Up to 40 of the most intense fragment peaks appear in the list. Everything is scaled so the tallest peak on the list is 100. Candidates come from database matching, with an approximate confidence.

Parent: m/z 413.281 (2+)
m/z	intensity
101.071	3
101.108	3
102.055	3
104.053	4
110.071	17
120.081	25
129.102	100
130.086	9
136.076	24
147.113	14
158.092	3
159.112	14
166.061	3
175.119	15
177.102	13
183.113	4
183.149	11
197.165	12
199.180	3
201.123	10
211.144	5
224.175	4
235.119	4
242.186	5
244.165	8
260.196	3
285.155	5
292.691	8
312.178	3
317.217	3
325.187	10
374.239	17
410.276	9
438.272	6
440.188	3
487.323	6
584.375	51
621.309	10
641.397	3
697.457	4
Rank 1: KIPIGGLK (99%)
Calculated mass: 824.5484 Da
Matched intensity: 55%
From protein: Neurotactin (Nrt, P23654)
Location: 113-120
Stretches of unproven order: none
Marked peaks:
101.108	a_1
129.102	y_1-H2O
130.086	y_1-NH3
147.113	y_1
224.175	b_2-H2O
242.186	b_2
244.165	y_5++
260.196	y_2
292.691	y_6++
317.217	y_3
325.187	internal PIGG
374.239	y_4
438.272	internal PIGGL
487.323	y_5
584.375	y_6
697.457	y_7

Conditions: Material from Drosophila melanogaster was analysed. For digestion, trypsin was used. The peptide ions were fragmented by HCD; the mass spectrometer was Q Exactive.